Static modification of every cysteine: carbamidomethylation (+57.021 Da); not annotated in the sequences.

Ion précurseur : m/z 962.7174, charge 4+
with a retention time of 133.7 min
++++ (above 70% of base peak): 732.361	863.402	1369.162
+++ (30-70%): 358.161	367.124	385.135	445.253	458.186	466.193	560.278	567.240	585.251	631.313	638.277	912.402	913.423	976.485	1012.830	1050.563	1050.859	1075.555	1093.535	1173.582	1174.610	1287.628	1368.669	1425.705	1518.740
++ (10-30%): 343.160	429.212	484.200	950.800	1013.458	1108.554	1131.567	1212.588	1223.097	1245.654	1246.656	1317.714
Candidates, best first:
1) NVEDIELWLYEVEGHLASDDYGKDLTNVQNLQK [60%]
Annotated peaks:
1369.162: y24++ isotope
458.186: b4
1368.669: y24++
343.160: b3
1108.554: y20++

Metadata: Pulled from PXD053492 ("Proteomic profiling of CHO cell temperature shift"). Taxon: Cricetulus griseus. Sample conditions: strain: CHO-K1 (monoclonal antibody producing); material: cells; medium: SFM-II; treatment: 37 °C (no shift). The peptides result from digestion with trypsin. Spectra from Orbitrap Eclipse, fragmentation method HCD.